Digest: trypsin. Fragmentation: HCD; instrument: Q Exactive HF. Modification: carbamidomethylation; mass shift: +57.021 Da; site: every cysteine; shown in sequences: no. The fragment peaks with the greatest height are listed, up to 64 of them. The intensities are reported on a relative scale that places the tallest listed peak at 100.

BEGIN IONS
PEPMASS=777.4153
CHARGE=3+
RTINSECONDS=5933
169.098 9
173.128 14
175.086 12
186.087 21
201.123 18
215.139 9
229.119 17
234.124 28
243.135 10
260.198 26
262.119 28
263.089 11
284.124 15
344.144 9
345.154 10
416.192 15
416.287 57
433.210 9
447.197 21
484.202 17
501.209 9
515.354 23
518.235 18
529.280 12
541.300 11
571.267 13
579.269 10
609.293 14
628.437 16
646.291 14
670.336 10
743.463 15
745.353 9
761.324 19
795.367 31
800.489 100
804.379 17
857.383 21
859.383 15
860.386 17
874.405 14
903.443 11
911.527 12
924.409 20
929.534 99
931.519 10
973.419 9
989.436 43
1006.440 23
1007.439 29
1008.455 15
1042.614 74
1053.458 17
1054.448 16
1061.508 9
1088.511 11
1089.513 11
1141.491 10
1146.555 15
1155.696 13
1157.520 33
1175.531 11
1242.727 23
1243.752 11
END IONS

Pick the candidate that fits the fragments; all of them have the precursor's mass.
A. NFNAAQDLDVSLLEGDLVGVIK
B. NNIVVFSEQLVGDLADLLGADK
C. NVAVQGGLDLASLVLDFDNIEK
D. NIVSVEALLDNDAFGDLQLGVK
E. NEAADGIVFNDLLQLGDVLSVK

Result: A, NFNAAQDLDVSLLEGDLVGVIK. Matched b and y ions per candidate: 19 for A, 1 for B, 0 for C, 1 for D and 0 for E.

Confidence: 0.99
Identified fragments:
- 173.128: internal SL-CO
- 186.087: internal NA
- 201.123: internal SL
- 215.139: internal LE-CO
- 229.119: internal DL
- 234.124: a2
- 243.135: internal LE
- 260.198: y2
- 262.119: b2
- 344.144: internal DLD
- 416.287: y4
- 447.197: b4
- 501.209: b5-NH3
- 515.354: y5
- 518.235: b5
- 628.437: y6
- 646.291: b6
- 743.463: y7
- 761.324: b7
- 800.489: y8
- 857.383: b8-NH3
- 874.405: b8
- 911.527: y9-H2O
- 929.534: y9
- 989.436: b9
- 1042.614: y10
- 1088.511: b10
- 1089.513: b10 isotope
- 1155.696: y11
- 1157.520: b11-H2O
- 1175.531: b11
- 1242.727: y12